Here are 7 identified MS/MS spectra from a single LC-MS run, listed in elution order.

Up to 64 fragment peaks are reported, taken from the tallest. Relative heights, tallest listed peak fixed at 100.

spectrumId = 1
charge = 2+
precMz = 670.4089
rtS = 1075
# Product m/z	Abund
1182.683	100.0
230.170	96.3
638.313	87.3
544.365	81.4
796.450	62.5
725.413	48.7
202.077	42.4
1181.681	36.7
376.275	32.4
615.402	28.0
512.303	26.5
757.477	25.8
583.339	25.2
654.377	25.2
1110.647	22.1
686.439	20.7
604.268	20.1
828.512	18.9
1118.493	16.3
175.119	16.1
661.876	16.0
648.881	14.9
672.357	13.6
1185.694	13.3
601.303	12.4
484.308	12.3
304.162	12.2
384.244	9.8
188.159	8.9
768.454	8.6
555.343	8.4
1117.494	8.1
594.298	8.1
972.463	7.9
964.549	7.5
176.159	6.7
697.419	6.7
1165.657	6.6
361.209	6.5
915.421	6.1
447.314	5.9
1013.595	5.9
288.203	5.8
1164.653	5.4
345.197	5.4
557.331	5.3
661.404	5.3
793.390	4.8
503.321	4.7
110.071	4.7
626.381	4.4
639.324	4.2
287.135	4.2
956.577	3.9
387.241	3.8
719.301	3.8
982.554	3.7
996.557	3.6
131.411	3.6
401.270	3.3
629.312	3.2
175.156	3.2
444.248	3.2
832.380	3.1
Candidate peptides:
* [TMT6plex]-PGQAAAAPAK[TMT6plex] (0.99)
Bonds covered: 9 of 9
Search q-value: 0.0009
Protein: Small ribosomal subunit protein uS12 (rpsL, A0A0N1KSB0)
Precursor neutral mass: 1338.803 Da
Peak assignments:
cleaved tag: 230.17
y3: 544.37
b7: 796.45
b6: 725.41
y1: 376.28
y4: 615.40
b3: 512.30
y6: 757.48
b4: 583.34
b5: 654.38
y5: 686.44
y7: 828.51
a3: 484.31
b2: 384.24
a7: 768.45
a4: 555.34
b9: 964.55
a6: 697.42
y2: 447.31
y9: 1013.60
parent-H2O++: 661.40
a5: 626.38
y8: 956.58

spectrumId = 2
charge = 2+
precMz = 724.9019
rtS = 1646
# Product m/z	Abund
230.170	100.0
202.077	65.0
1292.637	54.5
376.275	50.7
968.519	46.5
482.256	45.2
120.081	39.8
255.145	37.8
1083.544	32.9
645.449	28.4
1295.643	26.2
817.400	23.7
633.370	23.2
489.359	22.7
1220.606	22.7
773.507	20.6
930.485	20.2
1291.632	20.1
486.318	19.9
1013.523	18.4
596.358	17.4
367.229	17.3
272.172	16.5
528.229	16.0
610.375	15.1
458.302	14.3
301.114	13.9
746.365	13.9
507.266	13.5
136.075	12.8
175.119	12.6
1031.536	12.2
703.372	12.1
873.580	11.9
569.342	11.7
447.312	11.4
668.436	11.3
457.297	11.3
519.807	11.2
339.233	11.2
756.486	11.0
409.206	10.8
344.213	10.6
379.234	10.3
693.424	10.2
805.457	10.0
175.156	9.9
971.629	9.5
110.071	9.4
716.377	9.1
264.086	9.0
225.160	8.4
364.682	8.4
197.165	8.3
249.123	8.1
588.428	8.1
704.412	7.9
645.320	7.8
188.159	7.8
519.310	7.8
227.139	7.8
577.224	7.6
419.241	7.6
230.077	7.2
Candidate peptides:
* FEDNAVQGVIK[TMT6plex] (0.99)
Bonds covered: 6 of 10
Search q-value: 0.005
Protein: Small ribosomal subunit protein uS8 (rpsH, A0A1Z3W7J0)
Precursor neutral mass: 1447.789 Da
Peak assignments:
cleaved tag: 230.17
y1: 376.28
imm F: 120.08
y4: 645.45
y2: 489.36
y5: 773.51
y5-NH3: 756.49
a2: 249.12
y3: 588.43
b5: 577.22

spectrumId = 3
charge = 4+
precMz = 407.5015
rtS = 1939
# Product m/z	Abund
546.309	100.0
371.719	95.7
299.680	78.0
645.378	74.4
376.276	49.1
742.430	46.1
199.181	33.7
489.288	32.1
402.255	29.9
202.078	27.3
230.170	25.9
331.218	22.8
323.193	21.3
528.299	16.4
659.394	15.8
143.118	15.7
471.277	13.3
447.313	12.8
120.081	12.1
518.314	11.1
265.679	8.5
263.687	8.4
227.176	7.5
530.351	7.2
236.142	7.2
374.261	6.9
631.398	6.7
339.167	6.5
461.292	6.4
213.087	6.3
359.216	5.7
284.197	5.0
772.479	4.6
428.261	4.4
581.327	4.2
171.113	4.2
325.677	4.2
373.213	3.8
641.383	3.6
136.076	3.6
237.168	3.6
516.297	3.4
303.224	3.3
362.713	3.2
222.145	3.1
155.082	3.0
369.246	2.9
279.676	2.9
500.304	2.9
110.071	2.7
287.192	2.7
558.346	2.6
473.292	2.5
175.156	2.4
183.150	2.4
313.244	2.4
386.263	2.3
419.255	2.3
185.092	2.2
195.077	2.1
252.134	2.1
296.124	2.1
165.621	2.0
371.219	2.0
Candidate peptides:
* [TMT6plex]-TASGIIIPDT[Dehydrated]AK[TMT6plex] (0.90)
Bonds covered: 11 of 11
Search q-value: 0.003
Precursor neutral mass: 1625.977 Da
Peak assignments:
b4: 546.31
y5++: 371.72
y4: 645.38
y1: 376.28
y5: 742.43
II-CO internal: 199.18
b3: 489.29
b2: 402.26
cleaved tag: 230.17
b1: 331.22
y4++: 323.19
b4-H2O: 528.30
b5: 659.39
GI-CO internal: 143.12
b3-H2O: 471.28
y2: 447.31
a4: 518.31
y3++: 265.68
II internal: 227.18
y3: 530.35
a2: 374.26
a5: 631.40
a3: 461.29
PD internal: 213.09
GII internal: 284.20
b6: 772.48
y6++: 428.26
GI internal: 171.11
b5-H2O: 641.38
a1: 303.22
y5-H2O++: 362.71
T[Dehydrated]A internal: 155.08
y6-H2O++: 419.26
PD-CO internal: 185.09
PDT[Dehydrated] internal: 296.12

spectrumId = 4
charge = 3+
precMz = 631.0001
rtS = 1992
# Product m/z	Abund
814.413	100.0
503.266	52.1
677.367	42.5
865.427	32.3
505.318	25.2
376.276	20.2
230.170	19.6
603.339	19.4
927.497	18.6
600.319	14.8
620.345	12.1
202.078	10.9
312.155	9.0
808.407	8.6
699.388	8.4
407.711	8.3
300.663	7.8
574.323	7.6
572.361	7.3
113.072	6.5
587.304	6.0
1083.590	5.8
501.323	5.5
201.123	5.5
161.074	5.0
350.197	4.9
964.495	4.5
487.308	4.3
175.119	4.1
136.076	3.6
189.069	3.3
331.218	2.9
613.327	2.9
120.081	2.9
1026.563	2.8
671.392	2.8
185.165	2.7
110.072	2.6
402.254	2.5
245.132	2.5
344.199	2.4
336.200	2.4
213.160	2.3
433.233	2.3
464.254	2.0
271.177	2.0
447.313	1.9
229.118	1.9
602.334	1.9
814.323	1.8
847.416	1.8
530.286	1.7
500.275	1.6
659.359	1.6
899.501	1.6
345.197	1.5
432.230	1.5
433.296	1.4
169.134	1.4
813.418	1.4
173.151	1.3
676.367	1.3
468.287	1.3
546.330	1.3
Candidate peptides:
* [TMT6plex]-TGDPVDIVGMGDEK[TMT6plex] (0.99)
Bonds covered: 12 of 13
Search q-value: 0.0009
Precursor neutral mass: 1889.978 Da
Peak assignments:
b6: 814.41
b3: 503.27
y4: 677.37
y6: 865.43
y2: 505.32
y1: 376.28
cleaved tag: 230.17
b7: 927.50
b4: 600.32
y3: 620.35
DPV internal: 312.16
y5: 808.41
b5: 699.39
b9: 1083.59
DI-CO internal: 201.12
GM-CO internal: 161.07
y7: 964.50
y2-H2O: 487.31
GM internal: 189.07
b1: 331.22
b8: 1026.56
a5: 671.39
IV-CO internal: 185.17
IV internal: 213.16
DI internal: 229.12
y3-H2O: 602.33
y6-H2O: 847.42
y8-H2O++: 530.29
y4-H2O: 659.36
a7: 899.50

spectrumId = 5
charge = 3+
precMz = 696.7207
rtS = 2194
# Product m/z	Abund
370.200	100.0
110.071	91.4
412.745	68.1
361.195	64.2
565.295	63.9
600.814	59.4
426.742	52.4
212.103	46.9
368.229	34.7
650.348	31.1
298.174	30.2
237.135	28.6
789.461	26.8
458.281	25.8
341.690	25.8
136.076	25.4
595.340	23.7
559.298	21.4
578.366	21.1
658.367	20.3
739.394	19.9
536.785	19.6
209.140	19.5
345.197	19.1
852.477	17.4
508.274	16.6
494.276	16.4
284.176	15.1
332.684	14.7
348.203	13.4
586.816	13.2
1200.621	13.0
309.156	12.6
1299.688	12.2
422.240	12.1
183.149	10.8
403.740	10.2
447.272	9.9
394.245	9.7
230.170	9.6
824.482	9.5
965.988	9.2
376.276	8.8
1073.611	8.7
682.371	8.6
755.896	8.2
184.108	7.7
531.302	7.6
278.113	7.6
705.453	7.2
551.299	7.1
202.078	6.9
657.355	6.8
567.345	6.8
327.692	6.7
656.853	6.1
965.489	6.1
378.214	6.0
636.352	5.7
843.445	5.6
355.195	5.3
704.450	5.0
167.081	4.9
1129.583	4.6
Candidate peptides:
* [TMT6plex]-DLHSGLYGGAVPNPIHVL (0.99)
Bonds covered: 13 of 17
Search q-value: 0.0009
Precursor neutral mass: 2087.140 Da
Peak assignments:
b5++: 370.20
imm H: 110.07
b5-H2O++: 361.20
b9++: 565.30
b10++: 600.81
b6++: 426.74
PN internal: 212.10
y3: 368.23
b11++: 650.35
b3++: 298.17
HV internal: 237.14
y7: 789.46
b2: 458.28
b4++: 341.69
imm Y: 136.08
b3: 595.34
PNPIH internal: 559.30
y5: 578.37
PNPIHV internal: 658.37
b5: 739.39
b8++: 536.79
HV-CO internal: 209.14
b1: 345.20
b6: 852.48
b7++: 508.27
b4-H2O++: 332.68
PIH internal: 348.20
b10: 1200.62
PNP internal: 309.16
b11: 1299.69
PNPI internal: 422.24
PIHV internal: 447.27
cleaved tag: 230.17
a6: 824.48
y11: 1073.61
b4: 682.37
b13++: 755.90
PN-CO internal: 184.11
YGG internal: 278.11
a3: 567.35
b9: 1129.58

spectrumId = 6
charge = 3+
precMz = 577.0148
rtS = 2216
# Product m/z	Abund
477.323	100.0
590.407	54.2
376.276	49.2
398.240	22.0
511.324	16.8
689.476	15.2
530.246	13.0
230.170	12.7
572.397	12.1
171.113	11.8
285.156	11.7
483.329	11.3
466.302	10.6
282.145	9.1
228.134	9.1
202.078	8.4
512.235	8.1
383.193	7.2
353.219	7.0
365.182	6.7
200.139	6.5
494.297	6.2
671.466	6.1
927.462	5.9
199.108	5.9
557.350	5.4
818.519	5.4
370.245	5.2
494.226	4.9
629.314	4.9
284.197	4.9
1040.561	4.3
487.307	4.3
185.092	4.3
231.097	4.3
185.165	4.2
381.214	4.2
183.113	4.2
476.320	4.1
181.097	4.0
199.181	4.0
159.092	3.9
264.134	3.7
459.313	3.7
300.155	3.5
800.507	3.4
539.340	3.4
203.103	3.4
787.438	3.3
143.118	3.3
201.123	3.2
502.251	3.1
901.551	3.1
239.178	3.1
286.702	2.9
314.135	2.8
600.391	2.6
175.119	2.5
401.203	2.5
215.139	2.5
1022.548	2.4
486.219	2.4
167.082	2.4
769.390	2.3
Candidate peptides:
* LGLNIPTTTEVLTK[TMT6plex] (0.99)
Bonds covered: 9 of 13
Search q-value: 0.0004
Precursor neutral mass: 1728.023 Da
Peak assignments:
y2: 477.32
y3: 590.41
y1: 376.28
b4: 398.24
b5: 511.32
y4: 689.48
PTTTE internal: 530.25
cleaved tag: 230.17
y3-H2O: 572.40
b2: 171.11
GLN internal: 285.16
a5: 483.33
PTT-H2O internal: 282.15
LN internal: 228.13
LN-CO internal: 200.14
b5-NH3: 494.30
y4-H2O: 671.47
PT internal: 199.11
y5: 818.52
a4: 370.25
PTTTEV internal: 629.31
b3: 284.20
b10: 1040.56
TT-H2O internal: 185.09
TE internal: 231.10
b4-NH3: 381.21
PT-H2O internal: 181.10
y2-H2O: 459.31
PTT internal: 300.16
y5-H2O: 800.51
TT internal: 203.10
a2: 143.12
y6-H2O: 901.55
y3-H2O++: 286.70
PTTT internal: 401.20
LT internal: 215.14
b10-H2O: 1022.55

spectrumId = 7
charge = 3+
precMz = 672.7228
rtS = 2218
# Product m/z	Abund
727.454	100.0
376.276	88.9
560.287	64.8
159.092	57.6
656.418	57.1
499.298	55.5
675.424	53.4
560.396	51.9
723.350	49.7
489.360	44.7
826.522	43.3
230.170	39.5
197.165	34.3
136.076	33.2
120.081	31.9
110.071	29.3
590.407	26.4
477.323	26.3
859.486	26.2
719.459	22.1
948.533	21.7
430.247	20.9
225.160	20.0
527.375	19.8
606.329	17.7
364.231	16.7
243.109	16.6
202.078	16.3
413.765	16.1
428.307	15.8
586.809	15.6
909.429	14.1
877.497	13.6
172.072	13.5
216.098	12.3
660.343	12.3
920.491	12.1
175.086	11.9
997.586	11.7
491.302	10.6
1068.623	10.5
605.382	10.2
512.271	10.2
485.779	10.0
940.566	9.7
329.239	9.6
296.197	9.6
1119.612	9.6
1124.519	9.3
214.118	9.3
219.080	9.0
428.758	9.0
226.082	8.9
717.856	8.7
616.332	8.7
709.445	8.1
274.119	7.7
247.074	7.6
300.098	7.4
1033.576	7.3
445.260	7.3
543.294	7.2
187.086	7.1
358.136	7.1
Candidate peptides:
* [TMT6plex]-VVVEAVNGAAW[Oxidation]DALK[TMT6plex] (0.90)
Bonds covered: 14 of 14
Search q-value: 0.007
Precursor neutral mass: 2015.147 Da
Peak assignments:
b5: 727.45
y1: 376.28
imm W: 159.09
b4: 656.42
y4: 675.42
y3: 560.40
y2: 489.36
b6: 826.52
cleaved tag: 230.17
y5-H2O: 859.49
y6: 948.53
y5-H2O++: 430.25
b3: 527.38
NGA internal: 243.11
b2: 428.31
y5: 877.50
NG internal: 172.07
b8: 997.59
b9: 1068.62
b7: 940.57
b1: 329.24
VN internal: 214.12
b5-H2O: 709.45
AW[Oxidation] internal: 274.12

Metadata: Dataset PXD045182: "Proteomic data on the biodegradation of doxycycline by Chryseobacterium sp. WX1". The sample analysed here came from Chryseobacterium sp. P567. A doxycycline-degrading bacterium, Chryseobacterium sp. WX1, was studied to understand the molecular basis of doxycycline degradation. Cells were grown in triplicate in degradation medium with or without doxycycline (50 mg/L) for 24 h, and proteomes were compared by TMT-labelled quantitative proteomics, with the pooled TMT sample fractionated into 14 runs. Cells lysed in 8 M urea/1% SDS with sonication, BCA quantified, reduced, alkylated, digested; peptides TMT-labelled, pooled, fractionated by high-pH C18 UPLC; fractions analysed on Orbitrap Exploris 480. Recorded for this sample: strain: WX1; material: cells; time: 24 h; medium: doxycycline degradation medium. enzyme=trypsin. For these measurements the instrument was Orbitrap Exploris 480 and fragmentation was done by HCD.